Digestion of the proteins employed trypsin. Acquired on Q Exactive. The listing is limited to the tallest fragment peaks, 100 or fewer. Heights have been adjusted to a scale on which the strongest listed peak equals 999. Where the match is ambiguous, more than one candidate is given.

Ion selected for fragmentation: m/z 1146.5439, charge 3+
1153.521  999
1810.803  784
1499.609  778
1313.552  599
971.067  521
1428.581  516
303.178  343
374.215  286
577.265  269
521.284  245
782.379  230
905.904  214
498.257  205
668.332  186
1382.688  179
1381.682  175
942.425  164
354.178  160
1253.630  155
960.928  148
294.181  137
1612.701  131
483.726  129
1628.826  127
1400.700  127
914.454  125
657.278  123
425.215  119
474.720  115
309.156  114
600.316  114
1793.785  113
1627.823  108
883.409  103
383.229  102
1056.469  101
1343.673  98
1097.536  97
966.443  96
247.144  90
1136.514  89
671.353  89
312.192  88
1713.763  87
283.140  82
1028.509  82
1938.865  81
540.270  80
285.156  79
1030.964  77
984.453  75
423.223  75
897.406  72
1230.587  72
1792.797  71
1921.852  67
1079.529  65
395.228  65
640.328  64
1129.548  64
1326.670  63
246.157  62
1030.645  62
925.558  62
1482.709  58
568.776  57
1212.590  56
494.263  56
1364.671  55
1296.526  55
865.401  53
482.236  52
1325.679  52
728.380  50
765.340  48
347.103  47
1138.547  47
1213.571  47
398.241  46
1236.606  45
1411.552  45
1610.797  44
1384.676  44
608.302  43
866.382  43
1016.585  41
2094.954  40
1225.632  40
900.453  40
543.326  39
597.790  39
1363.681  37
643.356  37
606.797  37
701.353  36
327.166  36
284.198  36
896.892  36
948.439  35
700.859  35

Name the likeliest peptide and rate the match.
{"FVPQGAAGWNTTLGVQPTIADC(+57.02)PNC(+57.02)NFFAGAR": 0.99}

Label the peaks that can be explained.
* 246.157 = y2+
* 247.144 = b2+
* 283.140 = internal-PQG
* 285.156 = internal-GVQ
* 294.181 = internal-PTI-H2O
* 303.178 = y3+
* 309.156 = internal-QPT-H2O
* 312.192 = internal-PTI
* 327.166 = internal-QPT
* 347.103 = internal-ADC(+57.02)
* 354.178 = internal-PQGA
* 374.215 = y4+
* 383.229 = internal-PTIA
* 398.241 = internal-LGVQ
* 425.215 = internal-PQGAA
* 482.236 = internal-PQGAAG
* 498.257 = internal-PTIAD
* 521.284 = y5+
* 577.265 = y10++
* 600.316 = b6+
* 643.356 = a7+
* 657.278 = y11++
* 671.353 = b7+
* 728.380 = b8+
* 896.892 = y16-H2O++
* 905.904 = y16++
* 914.454 = b9+
* 942.425 = y8+
* 960.928 = y17-H2O++
* 1056.469 = y9+
* 1129.548 = b11+
* 1153.521 = y10+
* 1212.590 = b12-H2O+
* 1213.571 = b12-NH3+
* 1230.587 = b12+
* 1296.526 = y11-NH3+
* 1313.552 = y11+
* 1343.673 = b13+
* 1382.688 = b14-H2O+
* 1400.700 = b14+
* 1411.552 = y12-NH3+
* 1428.581 = y12+
* 1499.609 = y13+
* 1610.797 = b16-NH3+
* 1612.701 = y14+
* 1627.823 = b16+
* 1628.826 = b16+ 13C
* 1713.763 = y15+
* 1792.797 = y16-H2O+
* 1793.785 = y16-NH3+
* 1810.803 = y16+
* 1938.865 = y17+
* 2094.954 = y19+